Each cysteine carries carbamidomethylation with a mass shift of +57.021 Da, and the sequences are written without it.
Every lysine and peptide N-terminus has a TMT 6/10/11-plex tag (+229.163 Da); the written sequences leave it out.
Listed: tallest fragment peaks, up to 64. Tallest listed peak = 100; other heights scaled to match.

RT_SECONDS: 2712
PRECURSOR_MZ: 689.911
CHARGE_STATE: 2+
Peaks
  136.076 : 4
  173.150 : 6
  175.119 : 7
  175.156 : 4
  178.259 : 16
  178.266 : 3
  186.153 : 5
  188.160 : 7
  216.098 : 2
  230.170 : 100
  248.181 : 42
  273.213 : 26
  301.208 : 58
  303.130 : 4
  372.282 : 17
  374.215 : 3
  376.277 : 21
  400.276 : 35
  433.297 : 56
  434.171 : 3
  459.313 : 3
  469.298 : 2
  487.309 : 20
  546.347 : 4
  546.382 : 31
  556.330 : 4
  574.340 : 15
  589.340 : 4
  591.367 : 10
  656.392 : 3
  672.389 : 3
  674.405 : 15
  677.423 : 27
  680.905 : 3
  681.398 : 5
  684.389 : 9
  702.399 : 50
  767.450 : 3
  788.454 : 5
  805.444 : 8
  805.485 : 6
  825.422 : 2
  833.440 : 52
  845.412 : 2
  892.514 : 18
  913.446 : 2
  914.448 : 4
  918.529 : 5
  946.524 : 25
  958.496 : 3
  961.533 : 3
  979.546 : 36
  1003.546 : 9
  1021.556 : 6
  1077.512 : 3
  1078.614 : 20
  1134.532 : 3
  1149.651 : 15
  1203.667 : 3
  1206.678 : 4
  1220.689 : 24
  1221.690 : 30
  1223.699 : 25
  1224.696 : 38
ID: AVSSQMIGK
Certainty: very strong, 99%
Modifications: only the fixed ones; Monoisotopic mass: 1377.8056 Da; Matched intensity: 71%; Cleavages seen: 8 of 8; Precursor neutral mass: 1377.807 Da; Residues the ladder does not order: none
Annotated peaks: 376.28 y1, 433.30 y2, 546.38 y3, 677.42 y4, 805.49 y5, 892.51 y6, 979.55 y7, 1078.61 y8, 301.21 b1, 400.28 b2, 487.31 b3, 574.34 b4, 702.40 b5, 833.44 b6, 946.52 b7, 1003.55 b8, 788.45 y5-NH3, 961.53 y7-H2O, 469.30 b3-H2O, 556.33 b4-H2O, 684.39 b5-H2O, 273.21 a1, 372.28 a2, 459.31 a3, 546.35 a4, 674.41 a5, 805.44 a6, 918.53 a7, 680.91 parent-H2O++, 681.40 parent-NH3++, 216.10 internal SQ, 303.13 internal SSQ, 434.17 internal SSQM, 230.17 cleaved tag

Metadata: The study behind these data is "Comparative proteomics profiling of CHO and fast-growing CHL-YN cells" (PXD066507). The sample comes from Cricetulus griseus. Peptides were produced with trypsin as the protease. Instrument: Orbitrap Fusion Lumos, HCD.